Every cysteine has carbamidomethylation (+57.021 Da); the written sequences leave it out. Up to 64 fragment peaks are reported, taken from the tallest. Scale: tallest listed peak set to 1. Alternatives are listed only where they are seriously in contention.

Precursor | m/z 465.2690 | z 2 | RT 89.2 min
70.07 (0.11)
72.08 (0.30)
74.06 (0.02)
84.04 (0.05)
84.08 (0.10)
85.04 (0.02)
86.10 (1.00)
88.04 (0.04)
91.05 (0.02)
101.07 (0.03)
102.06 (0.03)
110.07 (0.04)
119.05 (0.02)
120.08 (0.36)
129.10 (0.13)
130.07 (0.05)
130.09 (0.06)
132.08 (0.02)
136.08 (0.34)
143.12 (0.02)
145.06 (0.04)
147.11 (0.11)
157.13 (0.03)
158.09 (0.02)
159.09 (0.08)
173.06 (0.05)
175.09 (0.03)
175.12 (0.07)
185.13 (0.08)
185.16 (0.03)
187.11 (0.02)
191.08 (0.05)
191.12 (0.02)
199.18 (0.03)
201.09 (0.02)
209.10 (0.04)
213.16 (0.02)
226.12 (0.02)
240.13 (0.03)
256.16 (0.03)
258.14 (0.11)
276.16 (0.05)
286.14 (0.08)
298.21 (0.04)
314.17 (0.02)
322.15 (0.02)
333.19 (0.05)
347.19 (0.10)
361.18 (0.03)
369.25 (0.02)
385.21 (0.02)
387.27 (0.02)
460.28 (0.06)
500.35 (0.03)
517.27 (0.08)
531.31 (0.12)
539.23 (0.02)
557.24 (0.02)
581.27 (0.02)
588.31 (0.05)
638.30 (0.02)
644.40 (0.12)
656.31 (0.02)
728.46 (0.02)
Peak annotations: 147.11: y1 +K | 276.16: y2 +E | 347.19: y3 +A | 460.28: y4 +L | 531.31: y5 +A | 644.40: y6 +L | 173.06: b2 +DG | 286.14: b3 +L | 129.10: y1-H2O | 130.09: y1-NH3 | 88.04: a1 | 145.06: a2 | 258.14: a3 | 157.13: LA-CO internal | 185.13: LA internal | 201.09: AE internal | 256.16: ALA internal | 298.21: LLA internal | 314.17: LAE internal | 369.25: LALA internal | 385.21: ALAE internal | 84.04: imm E-H2O | 84.08: imm K-NH3 | 86.10: imm L/I | 102.06: imm E
Interpretation: DGLLALAEK (high, 99%)
PTMs: none
Error: +0.5 ppm
Share of listed intensity explained: 53%
Order not fixed by the main ion series: D1-G2

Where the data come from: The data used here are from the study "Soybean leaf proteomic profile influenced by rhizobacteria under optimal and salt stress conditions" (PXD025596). The sample comes from Glycine max. Conditions of this sample: material: leaf; setting: growth chamber, vermiculite; time: 28 days after planting. Digestion protease: trypsin. Acquired on Q Exactive HF.